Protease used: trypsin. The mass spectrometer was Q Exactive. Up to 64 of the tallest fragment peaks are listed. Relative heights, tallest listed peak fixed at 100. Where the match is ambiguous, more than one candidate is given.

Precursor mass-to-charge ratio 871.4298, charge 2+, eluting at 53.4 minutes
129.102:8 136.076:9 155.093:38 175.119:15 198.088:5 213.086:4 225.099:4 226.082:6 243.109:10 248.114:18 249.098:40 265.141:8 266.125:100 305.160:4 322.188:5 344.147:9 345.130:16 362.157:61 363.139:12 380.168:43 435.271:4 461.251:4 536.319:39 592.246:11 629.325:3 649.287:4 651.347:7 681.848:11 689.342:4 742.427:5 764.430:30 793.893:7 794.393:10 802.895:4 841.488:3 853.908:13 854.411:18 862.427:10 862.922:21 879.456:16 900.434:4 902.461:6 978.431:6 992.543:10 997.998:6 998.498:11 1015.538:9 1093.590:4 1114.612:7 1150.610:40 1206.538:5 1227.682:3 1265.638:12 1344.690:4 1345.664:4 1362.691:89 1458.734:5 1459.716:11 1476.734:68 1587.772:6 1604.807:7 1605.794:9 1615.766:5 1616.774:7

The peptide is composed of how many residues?
The peptide is 15 residues long.

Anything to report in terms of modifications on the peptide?
The answer is no.

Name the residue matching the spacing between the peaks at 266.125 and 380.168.
The residue mass of asparagine (N) is 114.043, which matches the gap of 114.043.

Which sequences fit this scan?
HQNPDGTIDLDTLFR
Estimated confidence: firm

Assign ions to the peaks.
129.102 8 none
136.076 9 none
155.093 38 none
175.119 15 y1
198.088 5 none
213.086 4 internal-PD
225.099 4 none
226.082 6 none
243.109 10 internal-QN
248.114 18 b2-H2O
249.098 40 b2-NH3
265.141 8 none
266.125 100 b2
305.160 4 y2-NH3
322.188 5 y2
344.147 9 internal-DLD
345.130 16 none
362.157 61 b3-H2O
363.139 12 b3-NH3
380.168 43 b3
435.271 4 y3
461.251 4 none
536.319 39 y4
592.246 11 b5
629.325 3 none
649.287 4 none
651.347 7 y5
681.848 11 y12++
689.342 4 none
742.427 5 none
764.430 30 y6
793.893 7 y14-H2O++
794.393 10 y14-NH3++
802.895 4 y14++
841.488 3 none
853.908 13 none
854.411 18 none
862.427 10 precursor-H2O++
862.922 21 precursor-NH3++
879.456 16 y7
900.434 4 none
902.461 6 none
978.431 6 b9
992.543 10 y8
997.998 6 none
998.498 11 none
1015.538 9 none
1093.590 4 y9
1114.612 7 none
1150.610 40 y10
1206.538 5 b11
1227.682 3 none
1265.638 12 y11
1344.690 4 y12-H2O
1345.664 4 y12-NH3
1362.691 89 y12
1458.734 5 y13-H2O
1459.716 11 y13-NH3
1476.734 68 y13
1587.772 6 y14-NH3
1604.807 7 none
1605.794 9 none
1615.766 5 none
1616.774 7 none

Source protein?
5-methyltetrahydropteroyltriglutamate--homocysteine methyltransferase (metE, Q7MZ74), residues 84 to 98.

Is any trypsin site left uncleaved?
No missed sites.

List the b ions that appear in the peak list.
b2, b3, b5, b9 and b11.

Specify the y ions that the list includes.
y1, y2, y3, y4, y5, y6, y7, y8, y9, y10, y11, y12, y13 and y14.